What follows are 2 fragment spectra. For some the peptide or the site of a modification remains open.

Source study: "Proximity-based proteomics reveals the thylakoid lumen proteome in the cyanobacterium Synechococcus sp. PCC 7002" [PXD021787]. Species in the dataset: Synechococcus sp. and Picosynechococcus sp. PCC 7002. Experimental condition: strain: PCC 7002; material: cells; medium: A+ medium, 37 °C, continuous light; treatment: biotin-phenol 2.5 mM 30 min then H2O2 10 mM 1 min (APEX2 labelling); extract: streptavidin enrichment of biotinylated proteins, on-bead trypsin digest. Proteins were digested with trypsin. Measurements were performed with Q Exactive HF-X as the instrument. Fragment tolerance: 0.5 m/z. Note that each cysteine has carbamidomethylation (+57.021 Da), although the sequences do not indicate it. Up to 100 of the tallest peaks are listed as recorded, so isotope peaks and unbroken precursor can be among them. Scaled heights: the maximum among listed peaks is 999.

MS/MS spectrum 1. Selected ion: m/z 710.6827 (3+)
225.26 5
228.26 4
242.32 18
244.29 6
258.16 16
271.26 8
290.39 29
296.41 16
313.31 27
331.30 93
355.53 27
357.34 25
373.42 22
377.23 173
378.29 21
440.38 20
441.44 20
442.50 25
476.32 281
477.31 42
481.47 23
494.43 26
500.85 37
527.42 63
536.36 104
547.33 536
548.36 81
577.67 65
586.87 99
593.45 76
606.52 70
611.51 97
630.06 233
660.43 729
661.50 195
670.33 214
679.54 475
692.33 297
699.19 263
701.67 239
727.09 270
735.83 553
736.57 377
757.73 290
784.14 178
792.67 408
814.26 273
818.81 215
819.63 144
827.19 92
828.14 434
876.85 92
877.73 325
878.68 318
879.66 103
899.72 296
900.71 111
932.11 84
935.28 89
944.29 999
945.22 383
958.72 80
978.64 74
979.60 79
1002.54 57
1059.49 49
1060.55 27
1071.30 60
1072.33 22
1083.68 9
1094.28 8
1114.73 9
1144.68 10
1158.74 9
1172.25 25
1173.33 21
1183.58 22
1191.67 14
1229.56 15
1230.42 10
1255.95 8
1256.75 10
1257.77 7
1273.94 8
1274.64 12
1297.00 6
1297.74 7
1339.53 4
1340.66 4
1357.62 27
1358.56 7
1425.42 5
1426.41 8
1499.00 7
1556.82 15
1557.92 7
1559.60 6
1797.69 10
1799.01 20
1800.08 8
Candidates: no peptide assigned
Measured neutral mass: 2129.026 Da

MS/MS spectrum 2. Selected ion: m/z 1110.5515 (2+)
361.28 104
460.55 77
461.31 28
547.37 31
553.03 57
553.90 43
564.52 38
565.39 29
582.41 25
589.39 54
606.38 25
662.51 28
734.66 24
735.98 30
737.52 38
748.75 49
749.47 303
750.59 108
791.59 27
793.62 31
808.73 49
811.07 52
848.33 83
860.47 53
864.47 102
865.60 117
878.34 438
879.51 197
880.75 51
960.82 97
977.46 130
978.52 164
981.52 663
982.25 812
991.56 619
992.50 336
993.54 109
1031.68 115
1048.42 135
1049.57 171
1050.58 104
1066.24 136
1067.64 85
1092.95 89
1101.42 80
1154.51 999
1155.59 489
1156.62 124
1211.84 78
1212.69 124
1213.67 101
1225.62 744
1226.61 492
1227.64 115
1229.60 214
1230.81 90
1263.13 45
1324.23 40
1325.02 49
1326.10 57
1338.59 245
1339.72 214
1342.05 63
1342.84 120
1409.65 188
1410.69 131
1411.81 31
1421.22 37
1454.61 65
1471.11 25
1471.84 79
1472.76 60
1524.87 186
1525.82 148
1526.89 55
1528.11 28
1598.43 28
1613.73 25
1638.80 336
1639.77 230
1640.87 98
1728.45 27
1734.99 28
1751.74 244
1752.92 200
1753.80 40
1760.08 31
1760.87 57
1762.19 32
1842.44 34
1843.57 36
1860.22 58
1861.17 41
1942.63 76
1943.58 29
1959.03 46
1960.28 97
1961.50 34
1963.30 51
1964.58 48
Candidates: unassigned
Measured neutral mass: 2219.088 Da